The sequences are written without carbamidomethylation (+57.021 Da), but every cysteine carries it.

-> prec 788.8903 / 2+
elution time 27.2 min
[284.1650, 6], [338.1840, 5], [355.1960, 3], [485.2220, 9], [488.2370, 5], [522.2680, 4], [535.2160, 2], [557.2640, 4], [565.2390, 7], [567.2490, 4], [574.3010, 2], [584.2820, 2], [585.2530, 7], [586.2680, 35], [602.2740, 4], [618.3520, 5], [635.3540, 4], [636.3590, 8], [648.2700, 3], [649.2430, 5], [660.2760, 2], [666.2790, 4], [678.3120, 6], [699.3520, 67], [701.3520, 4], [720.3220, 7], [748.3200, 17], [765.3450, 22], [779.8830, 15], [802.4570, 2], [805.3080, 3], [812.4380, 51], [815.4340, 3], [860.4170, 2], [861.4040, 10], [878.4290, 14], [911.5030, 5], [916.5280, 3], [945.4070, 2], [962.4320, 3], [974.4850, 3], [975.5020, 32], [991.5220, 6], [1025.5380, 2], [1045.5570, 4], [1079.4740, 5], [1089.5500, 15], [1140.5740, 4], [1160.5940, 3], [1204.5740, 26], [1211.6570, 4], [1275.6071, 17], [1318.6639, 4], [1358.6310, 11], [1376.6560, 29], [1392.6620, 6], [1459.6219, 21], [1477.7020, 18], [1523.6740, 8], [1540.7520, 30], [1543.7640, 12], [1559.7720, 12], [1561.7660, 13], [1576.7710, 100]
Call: VTTADNYILTM[+15.9949]YR
Assignment confidence: 99%
Also possible: none found
Modifications: oxidation on M11; Elemental formula: C69H109N17O23S; Share of listed intensity explained: 71%; Backbone bonds with an ion: 11 of 12; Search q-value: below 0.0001; Residues whose order the peaks leave open: Y12-R13
Assigned peaks:
y2+ +YR	338.18
y3+ +M[+15.9949]	485.22
y4+ +T	586.27
y5+ +L	699.35
y6+ +I	812.44
y7+ +Y	975.50
y8+ +N	1089.55
y9+ +D	1204.57
y10+ +A	1275.61
y11+ +T	1376.66
y12+ +T	1477.70
b5+	488.24
b7+ +NY	765.35
b8+ +I	878.43
b9+ +L	991.52
y4-CH4SO+	522.27
y5-CH4SO+	635.35
y7-CH4SO+	911.50
y9-CH4SO+	1140.57
b3-H2O+	284.17
b4-H2O+	355.20
b6-NH3+	585.25
b7-NH3+	748.32
b8-H2O+	860.42
b8-NH3+	861.40
b9-NH3+	974.49
parent-H2O++	779.88
parent+	1576.77

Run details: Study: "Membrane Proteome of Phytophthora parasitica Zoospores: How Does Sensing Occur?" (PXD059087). The sample was prepared from Phytophthora nicotianae. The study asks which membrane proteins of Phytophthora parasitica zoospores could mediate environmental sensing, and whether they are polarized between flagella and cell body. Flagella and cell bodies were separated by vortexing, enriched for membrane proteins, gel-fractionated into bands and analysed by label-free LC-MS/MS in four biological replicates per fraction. The sample: material: zoospore flagella membrane fraction; time: zoospore stage; medium: V8 liquid medium, then 2% water agar for 7 days, zoospores released in water; extract: membrane-enriched (Mem-PER), SDS-PAGE gel band in-gel tryptic digest. Digestion: trypsin. These spectra were measured on timsTOF Pro.